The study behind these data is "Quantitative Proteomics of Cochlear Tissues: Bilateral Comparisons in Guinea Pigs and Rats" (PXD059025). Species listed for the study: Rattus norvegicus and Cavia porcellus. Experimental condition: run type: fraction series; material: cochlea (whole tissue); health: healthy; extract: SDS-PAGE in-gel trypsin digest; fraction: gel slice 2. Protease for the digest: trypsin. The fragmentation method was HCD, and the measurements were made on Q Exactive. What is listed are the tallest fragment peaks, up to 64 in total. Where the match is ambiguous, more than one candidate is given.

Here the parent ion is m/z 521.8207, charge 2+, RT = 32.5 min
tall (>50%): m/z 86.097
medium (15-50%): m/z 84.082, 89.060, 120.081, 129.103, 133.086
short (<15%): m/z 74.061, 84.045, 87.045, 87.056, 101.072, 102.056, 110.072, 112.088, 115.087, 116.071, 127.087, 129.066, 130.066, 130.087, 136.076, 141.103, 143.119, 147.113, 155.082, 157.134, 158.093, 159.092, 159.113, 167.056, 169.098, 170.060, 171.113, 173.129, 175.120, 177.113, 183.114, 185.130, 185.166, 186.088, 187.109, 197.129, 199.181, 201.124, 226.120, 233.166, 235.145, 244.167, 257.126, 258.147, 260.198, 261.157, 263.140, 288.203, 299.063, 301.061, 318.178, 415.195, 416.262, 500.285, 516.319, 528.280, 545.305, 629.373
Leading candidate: SGILALAVGNK
Confidence: probable
Alternatives: none in contention
PTMs: none | Molecular formula: C46H83N13O14 | Monoisotopic mass: 1041.6182 Da | Cleavages seen: 4 of 10 | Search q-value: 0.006 | Organism: Cavia porcellus | Measured neutral mass: 1041.627 Da | Order not shown by the fragments: S1-I3, L4-V8
Ion assignments: 84.08 (K-NH3 immonium) | 86.10 (L/I immonium) | 87.06 (N immonium) | 129.10 (y1-H2O+) | 130.09 (y1-NH3+) | 147.11 (y1+) | 258.15 (b3+) | 261.16 (y2+) | 318.18 (y3+)